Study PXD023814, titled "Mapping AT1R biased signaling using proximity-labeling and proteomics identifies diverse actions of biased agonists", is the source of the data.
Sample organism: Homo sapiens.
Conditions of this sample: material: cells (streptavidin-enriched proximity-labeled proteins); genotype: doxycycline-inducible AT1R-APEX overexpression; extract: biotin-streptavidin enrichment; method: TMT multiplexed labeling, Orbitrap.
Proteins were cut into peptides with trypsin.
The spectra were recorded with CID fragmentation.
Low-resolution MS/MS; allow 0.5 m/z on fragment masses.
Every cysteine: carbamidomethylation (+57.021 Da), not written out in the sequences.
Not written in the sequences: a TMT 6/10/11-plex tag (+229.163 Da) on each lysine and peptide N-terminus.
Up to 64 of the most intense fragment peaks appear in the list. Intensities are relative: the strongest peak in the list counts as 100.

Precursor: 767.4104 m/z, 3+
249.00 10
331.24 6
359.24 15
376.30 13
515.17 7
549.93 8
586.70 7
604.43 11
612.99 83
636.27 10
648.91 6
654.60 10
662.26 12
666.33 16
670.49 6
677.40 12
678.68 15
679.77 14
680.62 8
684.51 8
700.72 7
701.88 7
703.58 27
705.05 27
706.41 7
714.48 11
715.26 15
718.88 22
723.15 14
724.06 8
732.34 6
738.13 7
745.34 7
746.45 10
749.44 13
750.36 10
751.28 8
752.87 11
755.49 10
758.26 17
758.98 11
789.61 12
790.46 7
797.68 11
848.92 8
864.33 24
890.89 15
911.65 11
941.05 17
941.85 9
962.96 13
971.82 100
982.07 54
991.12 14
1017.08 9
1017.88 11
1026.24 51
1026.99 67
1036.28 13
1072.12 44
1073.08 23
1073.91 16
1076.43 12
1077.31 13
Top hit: unassigned